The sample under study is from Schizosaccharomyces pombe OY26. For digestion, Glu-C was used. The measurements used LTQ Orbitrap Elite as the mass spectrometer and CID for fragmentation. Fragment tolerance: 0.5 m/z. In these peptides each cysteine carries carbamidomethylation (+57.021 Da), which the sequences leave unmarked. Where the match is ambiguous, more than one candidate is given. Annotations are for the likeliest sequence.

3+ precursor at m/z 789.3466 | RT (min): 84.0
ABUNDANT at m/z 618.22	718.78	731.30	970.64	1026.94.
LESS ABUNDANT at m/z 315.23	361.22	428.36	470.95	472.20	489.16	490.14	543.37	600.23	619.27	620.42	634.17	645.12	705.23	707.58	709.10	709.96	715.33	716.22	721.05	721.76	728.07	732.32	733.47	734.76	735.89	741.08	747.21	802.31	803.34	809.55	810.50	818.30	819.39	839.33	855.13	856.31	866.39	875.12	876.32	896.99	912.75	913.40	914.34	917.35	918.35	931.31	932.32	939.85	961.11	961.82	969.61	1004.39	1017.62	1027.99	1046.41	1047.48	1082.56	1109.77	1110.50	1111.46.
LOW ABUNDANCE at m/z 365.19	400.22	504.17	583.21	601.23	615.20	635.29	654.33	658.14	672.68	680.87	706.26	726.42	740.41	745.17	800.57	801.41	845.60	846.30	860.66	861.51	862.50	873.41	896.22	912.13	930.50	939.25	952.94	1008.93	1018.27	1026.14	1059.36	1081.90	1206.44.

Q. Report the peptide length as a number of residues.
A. Residues: 20.

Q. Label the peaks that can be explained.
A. 361.22 = y3 +GRE | 489.16 = y4 +Q | 618.22 = y5 +E | 731.30 = y6 +I | 802.31 = y7 +A | 917.35 = y8 +D | 1046.41 = y9 +E | 1206.44 = y10 +C | 718.78 = y12²⁺ +KT | 855.13 = y14²⁺ +CI | 912.75 = y15²⁺ +D | 1026.94 = y17²⁺ +LD | 658.14 = b6 | 931.31 = b8 +CI | 1059.36 = b9 +K | 875.12 = b15²⁺ | 472.20 = y4-NH3 | 600.23 = y5-H2O | 914.34 = b8-NH3 | 818.30 = b7 or b14²⁺ | 490.14 = y4 iso1 | 619.27 = y5 iso1 | 732.32 = y6 iso1 | 803.34 = y7 iso1 | 918.35 = y8 iso1 | 932.32 = b8 iso1 | 1047.48 = y9 iso1

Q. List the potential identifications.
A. ADQLDDCIKTCEDAIEQGRE (0.99)